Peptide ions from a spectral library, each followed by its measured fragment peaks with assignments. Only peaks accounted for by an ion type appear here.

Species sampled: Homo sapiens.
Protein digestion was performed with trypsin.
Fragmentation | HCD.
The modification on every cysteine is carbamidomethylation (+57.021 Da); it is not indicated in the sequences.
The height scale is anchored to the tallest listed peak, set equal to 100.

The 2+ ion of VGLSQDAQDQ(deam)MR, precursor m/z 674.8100
129.102	18	a(2)
157.097	10	b(2)
175.119	21	y(1)
201.124	6	int LS
216.098	17	int SQ
258.145	6	int GLS
270.181	21	b(3)
306.161	39	y(2)
331.125	6	int SQD
339.203	22	b(4)-H2O
357.213	22	b(4)
435.204	27	y(3)
444.211	5	int LSQD
485.272	6	b(5)
550.229	45	y(4)
600.299	8	b(6)
678.288	41	y(5)
749.325	78	y(6)
864.350	100	y(7)
914.429	6	b(9)
975.378	21	y(8)-NH3
992.408	49	y(8)
1079.444	99	y(9)
Posterior probability: 99%

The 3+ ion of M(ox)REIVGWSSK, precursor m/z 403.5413
129.102	12	y(1)-H2O
130.086	5	y(1)-NH3
147.113	11	y(1)
159.092	6	W immonium
216.112	6	int GW-CO
216.133	3	y(2)-H2O
234.145	12	y(2)
244.108	10	int GW
303.168	3	y(3)-H2O
304.143	3	b(2)
321.176	35	y(3)
405.191	12	a(3)
433.185	31	b(3)
482.271	5	b(4)-CH4SO
507.254	10	y(4)
518.277	23	a(4)
546.271	100	b(4)
564.278	77	y(5)
645.337	10	b(5)
663.343	12	y(6)
Posterior probability: 99%

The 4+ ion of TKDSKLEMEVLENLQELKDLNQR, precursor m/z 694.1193
175.119	36	y(1)
185.164	25	int VL-CO
213.159	16	int VL
215.139	26	int LE-CO
230.149	35	b(2)
243.133	33	int LE
244.092	17	int EN
261.090	20	int EM
357.176	30	int LEN
417.220	20	y(3)
530.303	69	y(4)
531.759	26	b(9) 2+
563.796	20	y(9)-NH3 2+
581.293	23	b(10) 2+
628.848	22	y(10) 2+
645.330	95	y(5)
685.872	52	y(11) 2+
741.389	16	y(12)-H2O 2+
741.885	20	y(12)-NH3 2+
750.392	81	y(12) 2+
773.425	74	y(6)
802.427	19	b(7)
806.935	100	y(13) 2+
856.469	60	y(14) 2+
886.508	60	y(7)
1143.579	35	b(10)-H2O
Posterior probability: 99%

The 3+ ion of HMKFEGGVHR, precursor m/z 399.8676
110.071	100	H immonium
120.080	67	F immonium
156.592	6	y(2) 2+
158.091	6	y(1)-NH3
175.118	80	y(1)
263.149	9	y(5) 2+
263.632	9	b(4)-H2O 2+
269.105	58	b(2)
312.175	59	y(2)
318.660	10	y(6)-H2O 2+
525.285	88	y(5)
654.331	16	y(6)
801.407	15	y(7)
Posterior probability: 99%